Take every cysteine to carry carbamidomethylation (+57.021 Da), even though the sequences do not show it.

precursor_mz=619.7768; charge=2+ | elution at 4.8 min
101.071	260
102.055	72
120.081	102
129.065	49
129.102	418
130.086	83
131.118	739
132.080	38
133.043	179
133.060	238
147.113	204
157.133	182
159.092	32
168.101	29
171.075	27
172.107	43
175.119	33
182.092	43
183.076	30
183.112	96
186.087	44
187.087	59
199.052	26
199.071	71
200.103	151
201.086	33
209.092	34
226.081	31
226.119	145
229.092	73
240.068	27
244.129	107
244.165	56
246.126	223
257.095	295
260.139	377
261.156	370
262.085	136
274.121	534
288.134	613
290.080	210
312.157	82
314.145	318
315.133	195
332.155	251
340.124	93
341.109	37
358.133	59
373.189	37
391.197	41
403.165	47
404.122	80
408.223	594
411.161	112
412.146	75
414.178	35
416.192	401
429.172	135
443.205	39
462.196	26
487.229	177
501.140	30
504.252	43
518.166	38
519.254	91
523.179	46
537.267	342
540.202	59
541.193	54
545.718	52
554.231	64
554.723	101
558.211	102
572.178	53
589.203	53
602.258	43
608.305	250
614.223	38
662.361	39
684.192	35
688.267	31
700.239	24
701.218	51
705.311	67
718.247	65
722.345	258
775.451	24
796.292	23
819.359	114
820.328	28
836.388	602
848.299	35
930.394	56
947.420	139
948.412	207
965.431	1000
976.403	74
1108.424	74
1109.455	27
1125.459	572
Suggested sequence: LCENNAEFNK, very high
Calculated monoisotopic mass: 1237.5397 Da; Mass error: -0.6 ppm; Intensity explained: 54%; Bond coverage: 9 of 9; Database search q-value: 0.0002; Measured neutral mass: 1237.539 Da
Fragment ions:
| m/z | ion |
|---|---|
| 147.113 | y1 |
| 261.156 | y2 |
| 408.223 | y3 |
| 537.267 | y4 |
| 608.305 | y5 |
| 722.345 | y6 |
| 836.388 | y7 |
| 965.431 | y8 |
| 1125.459 | y9 |
| 274.121 | b2 |
| 403.165 | b3 |
| 129.102 | y1-H2O |
| 130.086 | y1-NH3 |
| 244.129 | y2-NH3 |
| 391.197 | y3-NH3 |
| 519.254 | y4-H2O |
| 819.359 | y7-NH3 |
| 947.420 | y8-H2O |
| 948.412 | y8-NH3 |
| 554.231 | y9-H2O^2 |
| 554.723 | y9-NH3^2 |
| 614.223 | b5-NH3 |
| 246.126 | a2 |
| 183.076 | internal-AE-H2O |
| 186.087 | internal-NA |
| 201.086 | internal-AE |
| 229.092 | internal-NN |
| 262.085 | internal-CE-CO |
| 290.080 | internal-CE |
| 340.124 | internal-ENN-H2O |
| 358.133 | internal-ENN |
| 404.122 | internal-CEN |
| 429.172 | internal-ENNA |
| 462.196 | internal-NAEF |
| 518.166 | internal-CENN |
| 102.055 | Imm-E |
| 120.081 | Imm-F |
| 133.043 | Imm-C(cam) |

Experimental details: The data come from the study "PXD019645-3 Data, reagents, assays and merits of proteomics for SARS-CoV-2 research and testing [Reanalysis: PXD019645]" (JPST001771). Conditions of this sample: material: cells. Protein digestion was performed with trypsin. Spectra from Orbitrap Fusion Lumos.